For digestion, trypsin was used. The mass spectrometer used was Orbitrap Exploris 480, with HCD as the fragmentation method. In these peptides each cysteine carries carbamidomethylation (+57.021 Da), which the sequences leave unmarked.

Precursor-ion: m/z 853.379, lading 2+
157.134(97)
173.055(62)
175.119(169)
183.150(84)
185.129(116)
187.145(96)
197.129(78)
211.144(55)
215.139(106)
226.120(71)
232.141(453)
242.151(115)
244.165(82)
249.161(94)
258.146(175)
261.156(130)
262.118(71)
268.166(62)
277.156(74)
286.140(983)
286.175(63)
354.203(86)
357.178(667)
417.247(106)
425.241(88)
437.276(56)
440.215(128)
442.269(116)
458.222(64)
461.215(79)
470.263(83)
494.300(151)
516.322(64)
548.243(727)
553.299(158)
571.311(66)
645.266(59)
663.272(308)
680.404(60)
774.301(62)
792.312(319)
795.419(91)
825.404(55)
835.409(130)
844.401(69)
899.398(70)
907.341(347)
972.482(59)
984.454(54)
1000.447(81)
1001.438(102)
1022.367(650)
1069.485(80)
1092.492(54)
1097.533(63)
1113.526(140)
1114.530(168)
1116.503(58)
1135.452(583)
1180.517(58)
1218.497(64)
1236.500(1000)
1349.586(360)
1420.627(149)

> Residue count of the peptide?
A total of 16 residues.

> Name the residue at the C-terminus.
R (arginine).

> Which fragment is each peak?
* 175.12 = y1 +R
* 232.14 = y2 +G
* 461.22 = y4 +ND
* 548.24 = y5 +S
* 663.27 = y6 +N[Deamidated]
* 792.31 = y7 +E
* 907.34 = y8 +D
* 1022.37 = y9 +D
* 1135.45 = y10 +L
* 1236.50 = y11 +T
* 1349.59 = y12 +L
* 1420.63 = y13 +A
* 173.06 = b2 +DG
* 286.14 = b3 +L
* 357.18 = b4 +A
* 470.26 = b5 +L
* 571.31 = b6 +T
* 645.27 = y6-H2O
* 774.30 = y7-H2O
* 1218.50 = y11-H2O
* 553.30 = b6-H2O
* 258.15 = a3
* 442.27 = a5
* 157.13 = int LA-CO
* 185.13 = int LA
* 187.15 = int LT-CO
* 197.13 = int LT-H2O
* 215.14 = int LT
* 242.15 = int GLA
* 268.17 = int ALT-H2O
* 286.18 = int ALT

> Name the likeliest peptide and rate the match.
1. DGLALTLDDEN[Deamidated]SNDGR - near certain, 99%

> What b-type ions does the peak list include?
b2, b3, b4, b5 and b6.

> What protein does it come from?
30K protein 3 (H9B436), residues 114 to 129.